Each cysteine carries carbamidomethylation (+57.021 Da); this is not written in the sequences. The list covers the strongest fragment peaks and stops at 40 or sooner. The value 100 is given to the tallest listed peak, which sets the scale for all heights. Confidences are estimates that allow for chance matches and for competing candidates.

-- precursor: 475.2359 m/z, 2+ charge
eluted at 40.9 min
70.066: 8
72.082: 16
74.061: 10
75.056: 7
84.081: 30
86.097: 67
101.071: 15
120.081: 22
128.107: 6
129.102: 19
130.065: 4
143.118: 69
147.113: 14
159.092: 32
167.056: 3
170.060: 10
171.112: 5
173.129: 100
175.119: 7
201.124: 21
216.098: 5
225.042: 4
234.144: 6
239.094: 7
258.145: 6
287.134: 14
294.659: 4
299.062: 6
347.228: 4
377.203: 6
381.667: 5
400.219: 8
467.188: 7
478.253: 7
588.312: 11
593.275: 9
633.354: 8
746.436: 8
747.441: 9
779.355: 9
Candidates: {"GIWDTTEK": "high"}
Molecular formula: C42H64N10O15
Monoisotopic mass: 948.4553 Da
Intensity explained: 47%
Species: Arabidopsis thaliana
Stretches of unproven order: G1-I2, T6-E7
What each peak is:
* 143.118 = a_2
* 86.097 = imm. L/I
* 159.092 = imm. W
* 84.081 = imm. K-17
* 129.102 = y_1-18
* 147.113 = y_1
* 74.061 = imm. T
* 593.275 = y_5
* 779.355 = y_6
* 478.253 = y_4
* 258.145 = y_2-18
* 377.203 = y_3
* 381.667 = y_6-17(2+)
* 171.112 = b_2

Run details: The sample was obtained from Arabidopsis thaliana. Recorded for this sample: strain: Col-0; material: roots; treatment: naphthyl acetic acid; dose: 5 µM; time: 3 days after treatment (17 days growth); medium: 0.3x Murashige and Skoog, 1% sucrose, liquid; extract: anti-GFP co-immunoprecipitation of crosslinked microsomes. The protease here was trypsin. Spectra were acquired on Q Exactive.